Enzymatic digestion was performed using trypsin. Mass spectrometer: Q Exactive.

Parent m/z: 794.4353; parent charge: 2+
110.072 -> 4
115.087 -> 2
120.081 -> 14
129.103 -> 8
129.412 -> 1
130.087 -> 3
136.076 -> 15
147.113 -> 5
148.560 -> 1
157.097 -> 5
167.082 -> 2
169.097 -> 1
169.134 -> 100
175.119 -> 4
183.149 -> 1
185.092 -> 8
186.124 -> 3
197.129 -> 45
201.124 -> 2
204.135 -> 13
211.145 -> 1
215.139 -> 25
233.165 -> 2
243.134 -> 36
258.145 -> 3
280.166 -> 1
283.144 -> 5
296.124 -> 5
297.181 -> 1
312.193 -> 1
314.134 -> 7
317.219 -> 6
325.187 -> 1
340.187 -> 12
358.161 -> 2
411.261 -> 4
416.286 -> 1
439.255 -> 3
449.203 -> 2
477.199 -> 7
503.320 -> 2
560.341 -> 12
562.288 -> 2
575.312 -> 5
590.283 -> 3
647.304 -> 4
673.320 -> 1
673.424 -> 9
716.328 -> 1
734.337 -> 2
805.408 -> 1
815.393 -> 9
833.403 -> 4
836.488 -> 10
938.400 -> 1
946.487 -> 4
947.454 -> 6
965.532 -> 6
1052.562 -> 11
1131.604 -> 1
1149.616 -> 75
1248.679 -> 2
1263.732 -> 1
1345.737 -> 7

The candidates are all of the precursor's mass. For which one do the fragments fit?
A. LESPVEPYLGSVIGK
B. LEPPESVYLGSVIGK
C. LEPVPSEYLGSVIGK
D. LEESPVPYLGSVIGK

Answer: C
b and y ions matched: 10 for A, 12 for B, 17 for C and 10 for D.

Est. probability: 99%
Fragment matches: y1+ at 147.113, y2+ at 204.135, y3+ at 317.219, y4+ at 416.286, y5+ at 503.320, y6+ at 560.341, y7+ at 673.424, y8+ at 836.488, y9+ at 965.532, y10+ at 1052.562, y11+ at 1149.616, y11++ at 575.312, y12+ at 1248.679, y13+ at 1345.737, b2+ at 243.134, b3+ at 340.187, b4+ at 439.255, y1-H2O+ at 129.103, y1-NH3+ at 130.087, y2-H2O+ at 186.124, y11-H2O+ at 1131.604, a2+ at 215.139, a3+ at 312.193, a4+ at 411.261, int PS-CO at 157.097, int PS-H2O at 167.082, int PV-CO at 169.134, int PS at 185.092, int PV at 197.129, int LGS at 258.145, int PSE-H2O at 296.124, int PSE at 314.134, int PSEY at 477.199, int PSEYL at 590.283, int PSEYLG at 647.304, int PVPSEY at 673.320, imm(Y) at 136.076